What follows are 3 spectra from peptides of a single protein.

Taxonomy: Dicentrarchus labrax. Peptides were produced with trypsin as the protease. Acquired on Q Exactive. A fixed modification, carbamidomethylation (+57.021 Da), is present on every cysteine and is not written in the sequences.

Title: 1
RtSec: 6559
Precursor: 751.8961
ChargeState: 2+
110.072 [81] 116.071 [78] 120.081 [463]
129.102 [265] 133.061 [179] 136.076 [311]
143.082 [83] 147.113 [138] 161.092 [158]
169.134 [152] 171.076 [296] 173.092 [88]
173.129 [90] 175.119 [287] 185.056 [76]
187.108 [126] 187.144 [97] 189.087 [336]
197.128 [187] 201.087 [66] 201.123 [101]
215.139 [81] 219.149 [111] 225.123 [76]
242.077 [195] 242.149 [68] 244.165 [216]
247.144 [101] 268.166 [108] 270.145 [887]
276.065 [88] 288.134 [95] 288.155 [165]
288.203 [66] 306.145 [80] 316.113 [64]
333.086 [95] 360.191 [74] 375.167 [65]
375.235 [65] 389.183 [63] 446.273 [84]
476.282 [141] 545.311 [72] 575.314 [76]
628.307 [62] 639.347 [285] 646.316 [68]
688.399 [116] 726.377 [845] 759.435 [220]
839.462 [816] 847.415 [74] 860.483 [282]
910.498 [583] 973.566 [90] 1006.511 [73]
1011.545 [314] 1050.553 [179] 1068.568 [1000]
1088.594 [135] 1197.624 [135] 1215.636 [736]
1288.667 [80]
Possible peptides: {"STVFGTALSYTSLR": "very high, 99%"}
Identified fragments: y10 = 1068.568, b3-H2O = 270.145, y6 = 726.377, y7 = 839.462, y11 = 1215.636, y8 = 910.498, imm(F) = 120.081, b2 = 189.087, y9 = 1011.545, imm(Y) = 136.076, b2-H2O = 171.076, y1 = 175.119, y5 = 639.347, y10-H2O = 1050.553, b3 = 288.155, a2 = 161.092, y4 = 476.282, y11-H2O = 1197.624, int. VF-CO = 219.149, int. TV = 201.123, int. VF = 247.144, int. FGT-H2O = 288.134, int. TV-CO = 173.129, int. TA = 173.092, int. FGT = 306.145, b7-H2O = 646.316, y2 = 288.203, y3 = 375.235

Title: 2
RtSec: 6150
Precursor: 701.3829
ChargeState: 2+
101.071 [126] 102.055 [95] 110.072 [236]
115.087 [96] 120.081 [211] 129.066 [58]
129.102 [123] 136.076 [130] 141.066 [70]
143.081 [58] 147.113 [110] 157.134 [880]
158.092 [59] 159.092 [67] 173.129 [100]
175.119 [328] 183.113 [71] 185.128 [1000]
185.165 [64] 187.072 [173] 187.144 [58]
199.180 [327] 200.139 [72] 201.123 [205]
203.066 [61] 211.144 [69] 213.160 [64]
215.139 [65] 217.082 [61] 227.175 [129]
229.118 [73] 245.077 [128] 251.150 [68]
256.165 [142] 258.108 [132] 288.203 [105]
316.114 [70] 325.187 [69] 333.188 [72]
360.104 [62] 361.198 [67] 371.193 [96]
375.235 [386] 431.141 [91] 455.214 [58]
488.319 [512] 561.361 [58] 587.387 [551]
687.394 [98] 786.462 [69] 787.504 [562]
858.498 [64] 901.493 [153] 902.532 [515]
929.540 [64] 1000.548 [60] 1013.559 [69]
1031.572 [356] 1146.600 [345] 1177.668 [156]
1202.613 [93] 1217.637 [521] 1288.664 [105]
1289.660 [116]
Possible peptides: {"LAADEDSLVLSLR": "very high, 99%"}
Identified fragments: b2 = 185.128, a2 = 157.134, y7 = 787.504, y5 = 587.387, y11 = 1217.637, y8 = 902.532, y4 = 488.319, y3 = 375.235, y9 = 1031.572, y10 = 1146.600, y1 = 175.119, int. SL = 201.123, int. AD = 187.072, b3 = 256.165, int. AAD = 258.108, int. DE = 245.077, y12 iso1 = 1289.660, y2 = 288.203, y12 = 1288.664, int. SL-CO = 173.129, b4 = 371.193, int. AA-CO = 115.087, imm(E) = 102.055, int. ADED = 431.141, int. SL-H2O = 183.113, int. ADE = 316.114, y9-H2O = 1013.559, int. LV-CO = 185.165, int. LV = 213.160, int. DED = 360.104, int. DE-CO = 217.082, int. DS = 203.066, y1-NH3 = 158.092, int. AA = 143.081

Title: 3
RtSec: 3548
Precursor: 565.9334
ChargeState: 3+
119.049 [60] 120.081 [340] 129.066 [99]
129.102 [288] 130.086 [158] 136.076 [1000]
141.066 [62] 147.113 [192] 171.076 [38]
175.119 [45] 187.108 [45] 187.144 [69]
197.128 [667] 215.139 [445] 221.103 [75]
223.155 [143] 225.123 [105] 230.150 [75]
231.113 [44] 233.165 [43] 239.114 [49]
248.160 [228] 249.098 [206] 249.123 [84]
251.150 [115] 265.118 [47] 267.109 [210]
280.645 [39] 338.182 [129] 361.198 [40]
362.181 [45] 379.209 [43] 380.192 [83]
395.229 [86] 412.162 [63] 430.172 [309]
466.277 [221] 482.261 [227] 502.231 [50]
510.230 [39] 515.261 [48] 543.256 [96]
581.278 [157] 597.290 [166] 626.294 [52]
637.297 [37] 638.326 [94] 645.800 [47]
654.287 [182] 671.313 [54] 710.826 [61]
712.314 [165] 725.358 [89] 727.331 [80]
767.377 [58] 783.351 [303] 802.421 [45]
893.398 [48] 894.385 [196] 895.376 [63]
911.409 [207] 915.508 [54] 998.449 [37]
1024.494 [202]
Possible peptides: {"ELYEHIQADDSFTK": "very high, 99%"}
Identified fragments: imm(Y) = 136.076, a2 = 215.139, imm(F) = 120.081, int. YEH = 430.172, y7 = 783.351, y1-H2O = 129.102, y2 = 248.160, y4 = 482.261, int. EH = 267.109, y8 = 911.409, int. EH-H2O = 249.098, y9 = 1024.494, y8-NH3 = 894.385, y1 = 147.113, b5-H2O = 654.287, y5 = 597.290, y6 = 712.314, y1-NH3 = 130.086, y10(2+) = 581.278, int. HI-CO = 223.155, int. HI = 251.150, b2-H2O = 225.123, int. LYEH = 543.256, y3 = 395.229, int. FT = 249.123, int. EHI = 380.192, y12(2+) = 727.331, y2-H2O = 230.150, int. YEH-H2O = 412.162, b6-H2O = 767.377, int. EH-CO = 239.114, y8-H2O = 893.398, y11(2+) = 645.800, int. EHI-H2O = 362.181, int. FT-H2O = 231.113, int. HIQ = 379.209

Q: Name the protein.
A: Terpene cyclase/mutase family member (lss, A0A8C4I6W1).

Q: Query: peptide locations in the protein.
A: STVFGTALSYTSLR (150-163), LAADEDSLVLSLR (249-261), ELYEHIQADDSFTK (319-332).

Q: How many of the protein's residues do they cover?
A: 41 of 735 amino acid residues (6%).